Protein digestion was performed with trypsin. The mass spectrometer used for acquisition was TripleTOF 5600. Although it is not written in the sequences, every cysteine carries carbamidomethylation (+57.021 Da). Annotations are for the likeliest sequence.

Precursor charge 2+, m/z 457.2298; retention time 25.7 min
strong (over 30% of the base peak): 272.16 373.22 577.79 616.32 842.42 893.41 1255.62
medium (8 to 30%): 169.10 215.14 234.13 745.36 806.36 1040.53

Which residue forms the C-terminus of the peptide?
R, that is, arginine.

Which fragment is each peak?
373.22 y3, 616.32 y5, 745.36 y6, 842.42 y7

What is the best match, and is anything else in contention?
1. APEGWPTR	0.99

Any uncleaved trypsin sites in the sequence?
Zero missed sites.

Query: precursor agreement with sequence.
Using the theoretical m/z of 457.2300, one obtains an error of -0.3 ppm.

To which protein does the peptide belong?
ATP-binding cassette sub-family C member 3 (Abcc3, B2RX12), residues 1275 to 1282.